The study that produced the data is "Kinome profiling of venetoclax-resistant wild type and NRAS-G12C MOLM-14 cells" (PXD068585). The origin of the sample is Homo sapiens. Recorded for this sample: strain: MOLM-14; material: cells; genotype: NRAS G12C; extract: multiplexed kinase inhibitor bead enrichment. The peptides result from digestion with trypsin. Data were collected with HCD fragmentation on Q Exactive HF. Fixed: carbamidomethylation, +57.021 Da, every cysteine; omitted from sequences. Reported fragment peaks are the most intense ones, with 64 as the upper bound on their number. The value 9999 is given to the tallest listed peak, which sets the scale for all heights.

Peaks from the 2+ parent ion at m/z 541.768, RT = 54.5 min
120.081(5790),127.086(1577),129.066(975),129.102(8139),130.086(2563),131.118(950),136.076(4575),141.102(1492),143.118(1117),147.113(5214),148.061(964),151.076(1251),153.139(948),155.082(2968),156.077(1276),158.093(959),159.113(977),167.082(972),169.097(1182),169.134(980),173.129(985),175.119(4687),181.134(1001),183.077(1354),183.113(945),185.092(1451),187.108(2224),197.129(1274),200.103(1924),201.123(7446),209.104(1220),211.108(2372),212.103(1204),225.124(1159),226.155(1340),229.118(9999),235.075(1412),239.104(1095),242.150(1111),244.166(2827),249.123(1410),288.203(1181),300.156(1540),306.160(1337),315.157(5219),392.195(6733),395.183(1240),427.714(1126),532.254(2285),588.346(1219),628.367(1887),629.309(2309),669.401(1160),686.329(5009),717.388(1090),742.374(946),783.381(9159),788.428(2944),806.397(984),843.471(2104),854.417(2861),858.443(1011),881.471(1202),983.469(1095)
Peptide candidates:
- VEAPGPPEMR [0.99]
Mods: none | Molecular formula: C46H75N13O15S | Theoretical neutral mass: 1081.5226 Da | Explained intensity: 48% | Source protein: Inositol polyphosphate multikinase (IPMK, Q8NFU5) | Species: Homo sapiens | Precursor neutral mass: 1081.521 Da | Residues whose order the peaks leave open: P7-E8
Assigned peaks: y1 (175.119), y2 (306.160), y4 (532.254), y5 (629.309), y5^2+ (315.157), y6 (686.329), y7 (783.381), y7^2+ (392.195), y8 (854.417), y8^2+ (427.714), y9 (983.469), b2 (229.118), b3 (300.156), y1-NH3 (158.093), b2-H2O (211.108), a2 (201.123), PG-CO internal (127.086), AP-CO internal (141.102), PG internal (155.082), AP internal (169.097)